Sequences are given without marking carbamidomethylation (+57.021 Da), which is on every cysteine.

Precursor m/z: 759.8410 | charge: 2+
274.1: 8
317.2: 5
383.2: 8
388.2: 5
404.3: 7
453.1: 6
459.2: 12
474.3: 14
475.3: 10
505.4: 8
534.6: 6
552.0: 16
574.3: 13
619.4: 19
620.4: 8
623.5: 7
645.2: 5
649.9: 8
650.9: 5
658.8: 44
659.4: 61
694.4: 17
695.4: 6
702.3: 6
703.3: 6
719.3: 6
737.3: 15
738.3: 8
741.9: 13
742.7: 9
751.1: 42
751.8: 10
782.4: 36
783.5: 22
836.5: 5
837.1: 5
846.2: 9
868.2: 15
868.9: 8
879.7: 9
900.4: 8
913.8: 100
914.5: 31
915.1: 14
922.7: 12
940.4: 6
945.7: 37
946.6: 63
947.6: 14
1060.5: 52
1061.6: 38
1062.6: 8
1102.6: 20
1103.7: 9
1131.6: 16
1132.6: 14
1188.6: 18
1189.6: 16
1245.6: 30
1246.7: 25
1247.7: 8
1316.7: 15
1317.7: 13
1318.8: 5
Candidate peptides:
1. MAAGGADYYNTSGLK (prob. 99%)
Molecular formula: C65H99N17O23S | Calculated monoisotopic mass: 1517.6820 Da | Mass error: -9.6 ppm | Intensity explained: 52% | Backbone bonds with an ion: 12 of 14 | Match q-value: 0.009 | Precursor neutral mass: 1517.667 Da | Peptide ends: one end was not made by the enzyme
Marked peaks: b3 (274.1) | y3 (317.2) | b5 (388.2) | y4 (404.3) | b6 (459.2) | y5 (505.4) | b7 (574.3) | y6 (619.4) | y6 13C (620.4) | y12^2+ (623.5) | y13-H2O^2+ (649.9) | y13^2+ (658.8) | y14^2+ (694.4) | b8-H2O (719.3) | b8 (737.3) | b8 13C (738.3) | p-H2O^2+ (751.1) | y7 (782.4) | y7 13C (783.5) | b9 (900.4) | y8 (945.7) | y9 (1060.5) | y9 13C (1061.6) | y10 (1131.6) | y10 13C (1132.6) | y11 (1188.6) | y11 13C (1189.6) | y12 (1245.6) | y12 13C (1246.7) | y13 (1316.7) | y13 13C (1317.7)

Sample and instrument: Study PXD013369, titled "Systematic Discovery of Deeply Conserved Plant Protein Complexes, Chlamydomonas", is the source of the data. The sample analysed here came from Chlamydomonas reinhardtii. The sample: run type: fraction series; strain: UTEX 2337 (cell wall-less); material: whole cells; extract: nuclear extract (CelLytic PN kit); method: size exclusion fractionation (BioSep-SEC-s4000), Orbitrap Fusion; fraction: 34. The protease used was trypsin. MS2 resolution: low (0.5 m/z tolerance).